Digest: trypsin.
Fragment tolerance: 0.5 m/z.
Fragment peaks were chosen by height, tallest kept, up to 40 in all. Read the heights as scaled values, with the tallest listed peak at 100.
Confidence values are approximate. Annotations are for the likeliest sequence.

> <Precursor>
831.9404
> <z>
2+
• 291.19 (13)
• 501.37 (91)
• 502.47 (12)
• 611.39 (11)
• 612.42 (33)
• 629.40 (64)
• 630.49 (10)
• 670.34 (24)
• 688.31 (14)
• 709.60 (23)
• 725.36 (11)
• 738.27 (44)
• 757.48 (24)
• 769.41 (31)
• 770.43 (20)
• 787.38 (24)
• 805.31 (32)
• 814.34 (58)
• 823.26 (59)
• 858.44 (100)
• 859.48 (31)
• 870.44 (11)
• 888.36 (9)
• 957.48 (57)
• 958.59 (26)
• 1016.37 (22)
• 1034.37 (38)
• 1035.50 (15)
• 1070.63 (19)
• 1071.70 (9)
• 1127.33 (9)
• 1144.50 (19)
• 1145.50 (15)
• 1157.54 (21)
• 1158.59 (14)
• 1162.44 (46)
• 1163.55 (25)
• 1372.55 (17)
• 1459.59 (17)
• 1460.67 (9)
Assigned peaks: 291.19 (y3) | 501.37 (y5) | 502.47 (y5+i) | 611.39 (y6-H2O) | 629.40 (y6) | 630.49 (y6+i) | 688.31 (b7-H2O) | 709.60 (y13²⁺) | 738.27 (y14²⁺) | 757.48 (y7) | 787.38 (b8-H2O) | 805.31 (b8) | 823.26 (p-H2O²⁺) | 858.44 (y8) | 859.48 (y8+i) | 888.36 (b9-H2O) | 957.48 (y9) | 958.59 (y9+i) | 1016.37 (b10-H2O) | 1034.37 (b10) | 1035.50 (b10+i) | 1070.63 (y10) | 1071.70 (y10+i) | 1144.50 (b11-H2O) | 1157.54 (y11) | 1158.59 (y11+i) | 1162.44 (b11) | 1163.55 (b11+i) | 1372.55 (b13) | 1459.59 (b14) | 1460.67 (b14+i)
Best hit: STGPYSLVTQQPLSGK [0.99]
Modified residues: none | Formula: C73H119N19O25 | Monoisotopic mass: 1661.8625 Da | Matched intensity: 81% | Bond coverage: 11 of 15 | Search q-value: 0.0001 | Neutral mass: 1661.866 Da | Residues the ladder does not order: S1-T2, P4-Y5, P12-L13, G15-K16